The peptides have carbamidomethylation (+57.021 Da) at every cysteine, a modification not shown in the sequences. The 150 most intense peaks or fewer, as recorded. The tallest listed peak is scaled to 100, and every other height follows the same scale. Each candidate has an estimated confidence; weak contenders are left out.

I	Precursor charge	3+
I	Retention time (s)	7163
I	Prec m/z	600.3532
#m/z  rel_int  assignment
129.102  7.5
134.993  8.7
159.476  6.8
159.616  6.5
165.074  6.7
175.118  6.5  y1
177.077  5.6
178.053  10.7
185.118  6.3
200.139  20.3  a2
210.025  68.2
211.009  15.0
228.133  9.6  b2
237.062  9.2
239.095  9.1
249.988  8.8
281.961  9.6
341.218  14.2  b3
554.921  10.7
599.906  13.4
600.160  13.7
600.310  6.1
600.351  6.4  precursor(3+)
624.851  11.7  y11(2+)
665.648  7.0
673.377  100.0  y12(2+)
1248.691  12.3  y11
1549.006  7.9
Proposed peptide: NLLLPPTYLDKGSIVR
Certainty: 0.90
Competing matches: none close
Chemical formula: C83H139N21O23 | Monoisotopic mass: 1798.0353 Da | Precursor error: +1.4 ppm | Explained intensity: 43% | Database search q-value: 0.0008 | Measured neutral mass: 1798.038 Da

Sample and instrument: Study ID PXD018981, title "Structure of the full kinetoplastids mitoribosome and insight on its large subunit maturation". The study's record names Leishmania tarentolae and Trypanosoma cruzi cruzi. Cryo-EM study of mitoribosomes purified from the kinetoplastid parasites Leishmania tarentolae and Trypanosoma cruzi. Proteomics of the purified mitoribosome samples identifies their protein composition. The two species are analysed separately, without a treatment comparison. Digested with trypsin. Instrument of acquisition: Q Exactive.